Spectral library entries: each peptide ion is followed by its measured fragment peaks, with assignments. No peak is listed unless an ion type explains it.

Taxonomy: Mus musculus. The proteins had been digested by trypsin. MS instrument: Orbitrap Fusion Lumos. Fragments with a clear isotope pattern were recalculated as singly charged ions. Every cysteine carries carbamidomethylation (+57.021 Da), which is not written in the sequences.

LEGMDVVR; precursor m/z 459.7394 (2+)
102.055/3 <immonium E>
175.119/9 <y1+>
215.139/40 <a2+>
243.134/15 <b2+>
257.160/2 <y2-NH3+>
274.187/3 <y2+>
300.156/4 <b3+>
373.256/10 <y3+>
403.166/2 <int GMDV>
488.284/9 <y4+>
619.323/6 <y5+>
659.318/2 <y6-NH3+>
676.343/100 <y6+>
787.375/8 <y7-H2O+>
805.387/38 <y7+>
Probability correct: 99%